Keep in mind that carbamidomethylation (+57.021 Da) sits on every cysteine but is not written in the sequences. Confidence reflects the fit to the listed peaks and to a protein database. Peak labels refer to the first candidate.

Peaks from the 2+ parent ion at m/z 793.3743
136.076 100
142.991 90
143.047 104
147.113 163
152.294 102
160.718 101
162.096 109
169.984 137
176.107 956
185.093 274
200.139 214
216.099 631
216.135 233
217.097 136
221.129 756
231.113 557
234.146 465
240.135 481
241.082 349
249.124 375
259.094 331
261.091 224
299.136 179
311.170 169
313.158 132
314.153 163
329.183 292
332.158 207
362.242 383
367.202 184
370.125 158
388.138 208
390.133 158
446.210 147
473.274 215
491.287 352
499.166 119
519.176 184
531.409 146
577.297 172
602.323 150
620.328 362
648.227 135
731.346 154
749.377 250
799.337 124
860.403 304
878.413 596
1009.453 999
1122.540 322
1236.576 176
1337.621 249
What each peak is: [(147.113, "y1 +K"), (234.146, "y2 +S"), (362.242, "y3 +K"), (491.287, "y4 +E"), (620.328, "y5 +E"), (749.377, "y6 +E"), (878.413, "y7 +E"), (1009.453, "y8 +M"), (1122.540, "y9 +L"), (1236.576, "y10 +N"), (1337.621, "y11 +T"), (249.124, "b2 +FT"), (577.297, "b5 +TNL"), (216.135, "y2-H2O"), (473.274, "y4-H2O"), (602.323, "y5-H2O"), (860.403, "y7-H2O"), (231.113, "b2-H2O"), (332.158, "b3-H2O"), (446.210, "b4-H2O"), (221.129, "a2"), (216.099, "TN internal"), (241.082, "EE-H2O internal"), (259.094, "EE internal"), (261.091, "ME internal"), (311.170, "TNL-H2O internal"), (329.183, "TNL internal"), (370.125, "EEE-H2O internal"), (388.138, "EEE internal"), (390.133, "MEE internal"), (519.176, "MEEE internal")]
Best match: FTTNLMEEEEKSK
Conf.: high
Chemical formula: C67H108N16O26S | Precursor error: -0.1 ppm | Intensity explained: 71% | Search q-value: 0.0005 | From protein: Myosin-9 (Myh9, Q8VDD5) | Protein positions: 1004-1016 | Protein's organism: Mus musculus | Observed mass: 1584.734 Da | Residues the ladder does not order: F1-T2

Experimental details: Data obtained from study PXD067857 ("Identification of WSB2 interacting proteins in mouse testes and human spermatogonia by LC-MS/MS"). Species in the dataset: Homo sapiens and Mus musculus. Proteins were subjected to digestion with trypsin. What were the spectra measured on? Orbitrap Fusion Lumos. Multiply charged fragments may be listed at their singly charged m/z, since the data were charge-deconvoluted.